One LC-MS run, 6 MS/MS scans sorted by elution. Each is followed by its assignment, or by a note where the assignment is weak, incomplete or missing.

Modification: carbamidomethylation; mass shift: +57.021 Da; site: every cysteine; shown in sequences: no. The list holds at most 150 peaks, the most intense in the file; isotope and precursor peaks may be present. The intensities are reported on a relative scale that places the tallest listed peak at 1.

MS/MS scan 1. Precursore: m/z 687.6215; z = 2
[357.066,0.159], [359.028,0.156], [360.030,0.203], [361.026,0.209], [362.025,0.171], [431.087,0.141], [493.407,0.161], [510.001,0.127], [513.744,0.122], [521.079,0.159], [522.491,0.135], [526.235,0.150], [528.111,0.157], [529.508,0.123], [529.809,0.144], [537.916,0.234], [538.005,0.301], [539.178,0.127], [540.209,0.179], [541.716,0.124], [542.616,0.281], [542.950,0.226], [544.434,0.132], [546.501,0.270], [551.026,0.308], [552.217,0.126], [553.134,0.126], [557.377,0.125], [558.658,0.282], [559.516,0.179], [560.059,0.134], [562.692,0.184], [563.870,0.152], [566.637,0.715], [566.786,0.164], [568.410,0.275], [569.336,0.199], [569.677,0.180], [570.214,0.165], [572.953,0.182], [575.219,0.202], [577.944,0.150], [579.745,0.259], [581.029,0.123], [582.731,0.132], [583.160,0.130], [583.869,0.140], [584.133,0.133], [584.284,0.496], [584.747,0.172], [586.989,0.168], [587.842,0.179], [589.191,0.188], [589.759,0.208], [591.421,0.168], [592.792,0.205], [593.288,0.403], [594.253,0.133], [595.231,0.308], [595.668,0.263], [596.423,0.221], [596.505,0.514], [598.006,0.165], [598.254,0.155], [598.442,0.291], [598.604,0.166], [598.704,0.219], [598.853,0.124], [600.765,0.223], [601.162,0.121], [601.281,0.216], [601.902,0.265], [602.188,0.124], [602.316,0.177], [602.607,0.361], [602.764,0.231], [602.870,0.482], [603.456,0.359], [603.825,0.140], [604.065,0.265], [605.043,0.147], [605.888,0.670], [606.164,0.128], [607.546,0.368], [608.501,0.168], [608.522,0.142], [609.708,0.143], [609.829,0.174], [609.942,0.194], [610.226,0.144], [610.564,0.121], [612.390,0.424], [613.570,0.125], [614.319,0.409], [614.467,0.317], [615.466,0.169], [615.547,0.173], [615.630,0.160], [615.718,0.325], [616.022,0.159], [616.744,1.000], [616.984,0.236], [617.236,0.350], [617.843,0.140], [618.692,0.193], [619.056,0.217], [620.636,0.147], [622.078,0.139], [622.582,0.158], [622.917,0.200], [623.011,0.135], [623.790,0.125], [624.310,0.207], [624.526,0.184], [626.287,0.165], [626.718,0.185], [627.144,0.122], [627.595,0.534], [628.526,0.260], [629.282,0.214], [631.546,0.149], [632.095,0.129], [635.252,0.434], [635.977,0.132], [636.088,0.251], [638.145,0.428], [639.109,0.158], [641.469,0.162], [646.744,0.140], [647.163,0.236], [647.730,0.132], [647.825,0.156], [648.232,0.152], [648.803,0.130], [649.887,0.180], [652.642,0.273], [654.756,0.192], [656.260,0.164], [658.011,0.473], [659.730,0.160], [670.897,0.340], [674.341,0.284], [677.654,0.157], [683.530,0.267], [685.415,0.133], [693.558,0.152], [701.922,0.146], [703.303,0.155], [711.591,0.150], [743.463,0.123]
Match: no reliable match

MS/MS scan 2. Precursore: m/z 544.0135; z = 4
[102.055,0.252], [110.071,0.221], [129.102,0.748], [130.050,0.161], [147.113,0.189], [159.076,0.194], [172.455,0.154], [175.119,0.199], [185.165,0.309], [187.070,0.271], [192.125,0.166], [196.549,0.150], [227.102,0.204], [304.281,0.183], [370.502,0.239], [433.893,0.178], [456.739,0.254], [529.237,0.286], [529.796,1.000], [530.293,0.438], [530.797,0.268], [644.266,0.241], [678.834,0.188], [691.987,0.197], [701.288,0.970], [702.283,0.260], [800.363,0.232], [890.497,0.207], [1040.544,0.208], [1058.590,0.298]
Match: RADGEDGVEGEPASLQTADKK - 0.90
Fragment annotation: 102.055 immonium E, 129.102 y_1-H2O, 147.113 y_1, 159.076 internal AS, 187.070 internal AD, 227.102 internal EP, 529.237 b_5, 529.796 y_10++, 530.293 y_10++ isotope, 530.797 y_10++ 2nd isotope, 644.266 b_6, 678.834 y_13-NH3++, 701.288 b_7, 800.363 b_8, 890.497 y_8, 1058.590 y_10

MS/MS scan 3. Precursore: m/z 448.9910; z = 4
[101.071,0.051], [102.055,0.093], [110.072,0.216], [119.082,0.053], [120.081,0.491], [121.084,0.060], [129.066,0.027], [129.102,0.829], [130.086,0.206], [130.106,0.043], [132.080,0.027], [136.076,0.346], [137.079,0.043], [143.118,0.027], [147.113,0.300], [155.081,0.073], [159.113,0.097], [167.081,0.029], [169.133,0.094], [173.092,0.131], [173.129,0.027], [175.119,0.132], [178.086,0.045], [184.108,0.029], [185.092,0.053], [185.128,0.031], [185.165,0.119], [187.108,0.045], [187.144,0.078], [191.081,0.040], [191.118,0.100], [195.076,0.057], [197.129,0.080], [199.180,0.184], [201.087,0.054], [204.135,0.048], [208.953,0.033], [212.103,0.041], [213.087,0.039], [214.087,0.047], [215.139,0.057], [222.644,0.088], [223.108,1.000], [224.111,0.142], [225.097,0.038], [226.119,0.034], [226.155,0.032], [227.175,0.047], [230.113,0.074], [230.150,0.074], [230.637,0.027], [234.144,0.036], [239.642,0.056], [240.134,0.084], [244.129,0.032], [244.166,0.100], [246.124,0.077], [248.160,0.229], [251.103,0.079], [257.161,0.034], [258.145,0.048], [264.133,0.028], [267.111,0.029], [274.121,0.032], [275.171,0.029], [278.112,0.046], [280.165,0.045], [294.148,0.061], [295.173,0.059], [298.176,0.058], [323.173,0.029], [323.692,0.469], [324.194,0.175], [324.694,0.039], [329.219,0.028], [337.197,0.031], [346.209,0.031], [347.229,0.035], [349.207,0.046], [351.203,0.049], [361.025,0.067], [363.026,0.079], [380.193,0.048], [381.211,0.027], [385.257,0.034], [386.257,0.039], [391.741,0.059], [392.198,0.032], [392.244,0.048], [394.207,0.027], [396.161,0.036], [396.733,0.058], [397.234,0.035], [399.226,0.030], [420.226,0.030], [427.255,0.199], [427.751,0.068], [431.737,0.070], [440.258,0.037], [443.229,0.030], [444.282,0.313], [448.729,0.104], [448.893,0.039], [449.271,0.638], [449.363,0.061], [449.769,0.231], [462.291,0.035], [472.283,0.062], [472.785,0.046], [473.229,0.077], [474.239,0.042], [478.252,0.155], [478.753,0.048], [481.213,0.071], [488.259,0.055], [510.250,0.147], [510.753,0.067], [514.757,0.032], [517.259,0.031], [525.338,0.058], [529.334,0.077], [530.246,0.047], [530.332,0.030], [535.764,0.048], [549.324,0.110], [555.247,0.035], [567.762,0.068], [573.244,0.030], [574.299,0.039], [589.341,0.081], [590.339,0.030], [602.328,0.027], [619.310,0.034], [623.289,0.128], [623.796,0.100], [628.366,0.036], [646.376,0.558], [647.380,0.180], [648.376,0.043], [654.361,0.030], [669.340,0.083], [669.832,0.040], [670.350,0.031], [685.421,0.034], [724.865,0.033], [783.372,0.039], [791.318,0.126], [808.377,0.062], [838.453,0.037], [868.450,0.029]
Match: LITQTFNHHNQLAQK - 0.80
Fragment annotation: 101.071 immonium Q, 110.072 immonium H, 120.081 immonium F, 121.084 immonium F isotope, 129.102 y_1-H2O, 130.086 y_1-NH3, 130.106 y_1-H2O isotope, 147.113 y_1, 199.180 a_2, 227.175 b_2, 230.150 y_4++, 257.161 y_2-H2O, 258.145 y_2-NH3, 275.171 y_2, 346.209 y_3, 351.203 y_6++, 478.252 b_8++, 478.753 b_8++ isotope, 488.259 y_8++, 669.340 y_11++, 838.453 y_7

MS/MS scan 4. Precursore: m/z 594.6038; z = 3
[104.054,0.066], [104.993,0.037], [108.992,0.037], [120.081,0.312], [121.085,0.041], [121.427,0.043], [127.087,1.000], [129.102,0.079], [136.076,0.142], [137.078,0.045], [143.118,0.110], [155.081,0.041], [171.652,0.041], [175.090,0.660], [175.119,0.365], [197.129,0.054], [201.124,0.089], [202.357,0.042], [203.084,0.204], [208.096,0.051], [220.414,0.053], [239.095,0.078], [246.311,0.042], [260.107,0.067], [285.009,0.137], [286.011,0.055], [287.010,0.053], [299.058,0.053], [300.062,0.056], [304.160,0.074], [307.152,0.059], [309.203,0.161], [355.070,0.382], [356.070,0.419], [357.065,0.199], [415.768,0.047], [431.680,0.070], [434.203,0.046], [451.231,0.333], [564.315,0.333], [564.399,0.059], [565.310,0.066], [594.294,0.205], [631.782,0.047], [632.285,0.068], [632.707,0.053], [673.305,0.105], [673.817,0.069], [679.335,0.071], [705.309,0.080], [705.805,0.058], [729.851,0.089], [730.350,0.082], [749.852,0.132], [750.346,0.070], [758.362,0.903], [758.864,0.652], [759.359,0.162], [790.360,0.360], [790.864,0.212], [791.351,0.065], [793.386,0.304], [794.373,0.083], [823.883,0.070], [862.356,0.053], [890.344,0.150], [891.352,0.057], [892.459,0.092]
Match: unknown

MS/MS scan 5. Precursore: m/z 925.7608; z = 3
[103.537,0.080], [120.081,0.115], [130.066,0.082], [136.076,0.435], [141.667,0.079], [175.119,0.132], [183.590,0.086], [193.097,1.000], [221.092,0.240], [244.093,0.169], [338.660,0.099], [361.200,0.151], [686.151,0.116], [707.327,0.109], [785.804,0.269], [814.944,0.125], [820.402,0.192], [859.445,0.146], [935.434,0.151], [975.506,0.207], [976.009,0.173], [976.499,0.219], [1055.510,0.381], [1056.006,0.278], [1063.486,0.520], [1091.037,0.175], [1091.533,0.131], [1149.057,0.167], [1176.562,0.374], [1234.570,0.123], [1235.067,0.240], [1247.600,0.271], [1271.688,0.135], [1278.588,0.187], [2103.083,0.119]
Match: GYSGDDACSFSSFRPATLTVTNFFK - 0.90
Fragment annotation: 120.081 immonium F, 136.076 immonium Y, 193.097 a_2, 221.092 b_2, 814.944 y_14++, 975.506 y_17++, 976.009 y_17++ isotope, 1055.510 y_18++, 1056.006 y_18++ isotope, 1091.037 y_19++, 1091.533 y_19++ isotope, 1234.570 y_22++, 1235.067 y_22++ isotope

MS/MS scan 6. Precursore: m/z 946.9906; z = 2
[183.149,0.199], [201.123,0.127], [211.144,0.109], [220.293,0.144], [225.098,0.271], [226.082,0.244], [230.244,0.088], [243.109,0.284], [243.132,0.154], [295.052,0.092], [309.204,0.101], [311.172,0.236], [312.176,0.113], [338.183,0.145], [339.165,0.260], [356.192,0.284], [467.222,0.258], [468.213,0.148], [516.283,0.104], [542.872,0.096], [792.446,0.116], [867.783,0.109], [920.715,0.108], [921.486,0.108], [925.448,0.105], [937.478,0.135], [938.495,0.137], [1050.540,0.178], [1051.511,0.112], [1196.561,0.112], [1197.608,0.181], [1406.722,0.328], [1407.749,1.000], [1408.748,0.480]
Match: none found

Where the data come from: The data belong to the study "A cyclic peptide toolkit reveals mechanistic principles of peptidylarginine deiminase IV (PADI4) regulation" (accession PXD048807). The sample derives from Mus musculus. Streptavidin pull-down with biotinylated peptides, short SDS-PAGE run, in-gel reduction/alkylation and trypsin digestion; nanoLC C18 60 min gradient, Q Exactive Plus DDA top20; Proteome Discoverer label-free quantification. Recorded for this sample: strain: E14 mouse embryonic stem cells; material: cell lysate; genotype: stable expression of human PADI4; extract: cyclic peptide pull-down. Peptides were generated by digestion with trypsin. Fragmentation: HCD.